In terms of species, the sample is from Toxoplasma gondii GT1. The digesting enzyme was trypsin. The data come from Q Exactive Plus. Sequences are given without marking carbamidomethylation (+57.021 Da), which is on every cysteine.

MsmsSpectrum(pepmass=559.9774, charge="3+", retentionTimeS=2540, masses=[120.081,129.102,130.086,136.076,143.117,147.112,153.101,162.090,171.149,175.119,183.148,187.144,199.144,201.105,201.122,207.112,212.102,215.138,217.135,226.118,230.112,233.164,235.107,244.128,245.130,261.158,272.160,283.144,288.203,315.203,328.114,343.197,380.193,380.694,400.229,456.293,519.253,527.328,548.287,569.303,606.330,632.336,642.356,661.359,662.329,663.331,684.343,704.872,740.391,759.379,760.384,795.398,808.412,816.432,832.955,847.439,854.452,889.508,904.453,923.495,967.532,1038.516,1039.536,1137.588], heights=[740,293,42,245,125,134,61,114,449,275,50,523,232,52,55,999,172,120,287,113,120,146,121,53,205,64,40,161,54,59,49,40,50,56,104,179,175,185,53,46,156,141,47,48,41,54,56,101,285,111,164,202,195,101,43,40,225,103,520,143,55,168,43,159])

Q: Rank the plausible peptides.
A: VVASAIVDKYIGESAR (prob. 0.99)

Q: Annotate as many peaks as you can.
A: 136.076 = Imm-Y; 171.149 = a2; 175.119 = y1; 199.144 = b2; 212.102 = internal ASA-18; 230.112 = internal ASA; 272.160 = internal SAI; 343.197 = internal VDK; 519.253 = y5; 569.303 = y10(2+); 632.336 = y6; 661.359 = y12(2+); 704.872 = y13(2+); 740.391 = y14(2+); 795.398 = y7; 923.495 = y8; 1038.516 = y9; 1137.588 = y10

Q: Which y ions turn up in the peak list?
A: y1, y5, y6, y7, y8, y9, y10, y12, y13 and y14.